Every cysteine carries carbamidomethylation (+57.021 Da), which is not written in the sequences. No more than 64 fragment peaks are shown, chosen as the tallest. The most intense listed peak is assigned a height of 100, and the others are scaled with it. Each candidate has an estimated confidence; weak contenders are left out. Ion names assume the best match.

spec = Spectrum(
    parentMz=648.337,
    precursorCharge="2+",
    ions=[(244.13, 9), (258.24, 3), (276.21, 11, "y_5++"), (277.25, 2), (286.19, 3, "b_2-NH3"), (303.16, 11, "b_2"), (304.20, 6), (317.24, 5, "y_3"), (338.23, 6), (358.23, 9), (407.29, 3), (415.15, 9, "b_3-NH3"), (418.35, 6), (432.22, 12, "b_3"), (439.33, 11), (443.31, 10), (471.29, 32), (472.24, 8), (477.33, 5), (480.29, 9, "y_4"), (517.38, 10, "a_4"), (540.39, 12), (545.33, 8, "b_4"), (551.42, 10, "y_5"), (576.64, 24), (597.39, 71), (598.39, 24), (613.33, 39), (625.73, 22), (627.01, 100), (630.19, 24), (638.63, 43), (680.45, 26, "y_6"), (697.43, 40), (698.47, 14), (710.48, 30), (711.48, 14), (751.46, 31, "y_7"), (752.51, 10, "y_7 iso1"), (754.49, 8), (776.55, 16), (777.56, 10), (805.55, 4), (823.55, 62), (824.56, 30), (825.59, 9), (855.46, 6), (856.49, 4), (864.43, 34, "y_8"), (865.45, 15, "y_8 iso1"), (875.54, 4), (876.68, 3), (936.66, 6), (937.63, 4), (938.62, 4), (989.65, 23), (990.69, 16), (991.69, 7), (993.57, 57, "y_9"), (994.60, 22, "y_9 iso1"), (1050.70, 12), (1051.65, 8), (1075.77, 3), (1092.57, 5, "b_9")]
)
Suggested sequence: (carb)-MKEIAEAYLGK (confidence 75%) or MK(carb)EIAEAYLGK (confidence 10%)
Positional isomers that this scan does not fully resolve.

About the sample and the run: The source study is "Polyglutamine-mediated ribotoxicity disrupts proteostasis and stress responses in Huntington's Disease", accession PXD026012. Organisms in this study: Homo sapiens and Mus musculus. Sample details: method: CID, ion trap MS/MS peak list (MaxQuant). Proteins were subjected to digestion with trypsin. Fragments were measured at unit resolution, so match them within 0.5 m/z.